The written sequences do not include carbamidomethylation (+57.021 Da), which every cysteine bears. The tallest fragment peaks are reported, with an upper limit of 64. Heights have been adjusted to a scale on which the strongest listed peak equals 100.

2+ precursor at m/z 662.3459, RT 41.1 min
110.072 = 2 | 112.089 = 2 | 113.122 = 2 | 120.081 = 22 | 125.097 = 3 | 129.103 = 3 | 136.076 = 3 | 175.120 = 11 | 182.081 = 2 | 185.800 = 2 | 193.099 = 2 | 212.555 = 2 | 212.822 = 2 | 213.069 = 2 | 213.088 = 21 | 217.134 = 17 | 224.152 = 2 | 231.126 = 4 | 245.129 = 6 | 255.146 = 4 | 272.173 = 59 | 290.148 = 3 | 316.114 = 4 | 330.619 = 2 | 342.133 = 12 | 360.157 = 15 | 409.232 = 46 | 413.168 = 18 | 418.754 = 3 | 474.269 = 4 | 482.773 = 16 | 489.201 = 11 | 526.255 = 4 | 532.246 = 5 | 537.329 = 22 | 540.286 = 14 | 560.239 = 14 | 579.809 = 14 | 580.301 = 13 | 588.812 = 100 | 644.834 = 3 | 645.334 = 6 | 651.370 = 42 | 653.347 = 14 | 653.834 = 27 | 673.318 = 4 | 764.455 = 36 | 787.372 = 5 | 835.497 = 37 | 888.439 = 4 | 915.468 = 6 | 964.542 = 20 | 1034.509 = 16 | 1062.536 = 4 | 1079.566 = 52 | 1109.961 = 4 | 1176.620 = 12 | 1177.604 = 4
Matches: {"FPDEAINKHPR": 0.99}
Modifications: none | Theoretical neutral mass: 1322.6731 Da | Matched intensity: 92% | Source protein: Glutamate--cysteine ligase catalytic subunit (GCLC, P48506) | Taxon: Homo sapiens | Residues the ladder does not order: none
Labelled peaks:
175.120  y1+
272.173  y2+
409.232  y3+
537.329  y4+
651.370  y5+
764.455  y6+
835.497  y7+
964.542  y8+
482.773  y8++
1079.566  y9+
540.286  y9++
1176.620  y10+
588.812  y10++
245.129  b2+
360.157  b3+
489.201  b4+
560.239  b5+
673.318  b6+
787.372  b7+
915.468  b8+
255.146  y2-NH3+
1062.536  y9-NH3+
579.809  y10-H2O++
580.301  y10-NH3++
1034.509  b9-H2O+
217.134  a2+
532.246  a5+
653.347  precursor-H2O++
653.834  precursor-NH3++
213.088  internal-PD
316.114  internal-DEA
342.133  internal-PDE
413.168  internal-PDEA
526.255  internal-PDEAI
110.072  immonium H
112.089  immonium R-NH3
120.081  immonium F

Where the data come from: Species: Homo sapiens. Fragmentation type: HCD.